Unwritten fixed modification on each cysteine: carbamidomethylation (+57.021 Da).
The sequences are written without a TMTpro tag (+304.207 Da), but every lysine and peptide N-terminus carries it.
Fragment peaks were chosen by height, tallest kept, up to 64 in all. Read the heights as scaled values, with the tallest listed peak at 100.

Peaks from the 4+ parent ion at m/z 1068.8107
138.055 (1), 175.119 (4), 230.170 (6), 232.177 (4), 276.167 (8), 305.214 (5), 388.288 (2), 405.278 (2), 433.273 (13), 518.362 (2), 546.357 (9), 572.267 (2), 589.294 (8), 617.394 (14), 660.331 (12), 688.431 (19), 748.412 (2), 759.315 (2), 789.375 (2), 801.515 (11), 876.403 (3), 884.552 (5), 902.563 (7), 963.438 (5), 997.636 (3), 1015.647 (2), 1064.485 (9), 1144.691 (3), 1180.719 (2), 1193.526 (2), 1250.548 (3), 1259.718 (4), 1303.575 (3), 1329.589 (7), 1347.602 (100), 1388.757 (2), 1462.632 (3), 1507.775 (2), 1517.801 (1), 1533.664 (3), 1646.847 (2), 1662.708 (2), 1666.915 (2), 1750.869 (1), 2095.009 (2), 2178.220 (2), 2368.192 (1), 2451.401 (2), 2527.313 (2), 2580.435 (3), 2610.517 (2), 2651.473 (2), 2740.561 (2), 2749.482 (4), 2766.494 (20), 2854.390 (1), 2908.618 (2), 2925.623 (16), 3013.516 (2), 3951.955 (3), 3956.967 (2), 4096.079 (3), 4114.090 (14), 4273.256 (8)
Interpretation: QLAALTLEDEEEVKKEADPGETSSEAPSETR
P(correct): 99%
Mods: only the fixed ones; Formula: C163[13C]21H302N40[15N]6O68; Calculated mass: 4271.2114 Da; Precursor mass error: +0.5 ppm; Backbone bonds with an ion: 28 of 30; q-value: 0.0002; Neutral mass: 4271.214 Da; Residues whose order the peaks leave open: P27-E29
Peak identities: 175.119 is y1; 276.167 is y2; 305.214 is tag ion; 405.278 is a1; 433.273 is b1; 518.362 is a2; 546.357 is b2; 572.267 is y5-NH3; 589.294 is y5; 617.394 is b3; 660.331 is y6; 688.431 is b4; 748.412 is int. KEAD; 789.375 is y7; 801.515 is b5; 876.403 is y8; 884.552 is b6-H2O; 902.563 is b6; 963.438 is y9; 997.636 is b7-H2O; 1015.647 is b7; 1064.485 is y10; 1144.691 is b8; 1193.526 is y11; 1250.548 is y12; 1259.718 is b9; 1329.589 is y13-H2O; 1347.602 is y13; 1388.757 is b10; 1462.632 is y14; 1517.801 is b11; 1533.664 is y15; 1646.847 is b12; 1662.708 is y16; 2095.009 is y17; 2178.220 is b14; 2527.313 is y18; 2610.517 is b15; 2908.618 is b18-NH3; 2925.623 is b18; 3013.516 is y22

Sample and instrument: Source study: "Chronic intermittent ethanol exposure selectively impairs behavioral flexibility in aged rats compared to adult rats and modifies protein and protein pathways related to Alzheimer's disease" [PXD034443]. The analysed material came from Rattus norvegicus. Sample conditions: material: hippocampus; time: aged (70 weeks old at start); tmt mix: ethanol gavage and water gavage rats; fraction: 16. Digest: trypsin. Instrument used: Q Exactive HF.